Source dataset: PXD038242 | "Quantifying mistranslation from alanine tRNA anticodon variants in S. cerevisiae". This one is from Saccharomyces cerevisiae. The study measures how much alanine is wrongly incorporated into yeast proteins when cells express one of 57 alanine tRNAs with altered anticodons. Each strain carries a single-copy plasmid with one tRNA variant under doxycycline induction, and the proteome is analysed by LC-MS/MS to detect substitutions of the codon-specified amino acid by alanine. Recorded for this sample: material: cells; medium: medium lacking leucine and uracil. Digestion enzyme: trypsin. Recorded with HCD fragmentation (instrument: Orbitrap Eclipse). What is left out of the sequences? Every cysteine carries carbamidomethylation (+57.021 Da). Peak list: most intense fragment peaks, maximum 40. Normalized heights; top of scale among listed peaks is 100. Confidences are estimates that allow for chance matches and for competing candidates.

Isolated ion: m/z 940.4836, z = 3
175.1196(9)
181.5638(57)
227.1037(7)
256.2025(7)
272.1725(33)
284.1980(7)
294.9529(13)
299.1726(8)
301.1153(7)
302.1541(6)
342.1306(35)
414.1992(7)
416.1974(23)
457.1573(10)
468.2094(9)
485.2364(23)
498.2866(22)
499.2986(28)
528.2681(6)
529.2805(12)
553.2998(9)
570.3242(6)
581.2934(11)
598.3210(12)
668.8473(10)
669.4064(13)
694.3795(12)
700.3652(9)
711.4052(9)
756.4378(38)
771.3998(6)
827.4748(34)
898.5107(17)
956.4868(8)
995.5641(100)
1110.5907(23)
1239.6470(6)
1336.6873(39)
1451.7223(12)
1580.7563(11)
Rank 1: ALDNALINMK[+42.0106]IEDPEDPAASK[+42.0106]GK[+42.0106]PR
Match probability: 90%
Lower-ranked matches: nothing close
Modifications: acetylation on K10, acetylation on K21 and acetylation on K23; Elemental formula: C121H199N33O42S; Mass error: +4.2 ppm; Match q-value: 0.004; Protein: Glycogen phosphorylase (GPH1, P06738); Organism: Saccharomyces cerevisiae; Precursor neutral mass: 2818.429 Da
Fragment matches:
175.1196	y1
227.1037	internal PE
256.2025	internal K[+42.0106]I-28
272.1725	y2
284.1980	internal K[+42.0106]I
299.1726	internal NAL
301.1153	internal DNA
302.1541	internal MK[+42.0106]
342.1306	internal EDP
414.1992	b4
416.1974	internal NMK[+42.0106]
457.1573	internal DPED
468.2094	b5-17
485.2364	b5
498.2866	y9^2
499.2986	y4
528.2681	internal K[+42.0106]IED
529.2805	internal INMK[+42.0106]
570.3242	a6
581.2934	b6-17
598.3210	b6
668.8473	y12^2
669.4064	y5
694.3795	b7-17
711.4052	b7
756.4378	y6
827.4748	y7
898.5107	y8
956.4868	b9
995.5641	y9
1110.5907	y10
1336.6873	y12
1451.7223	y13
1580.7563	y14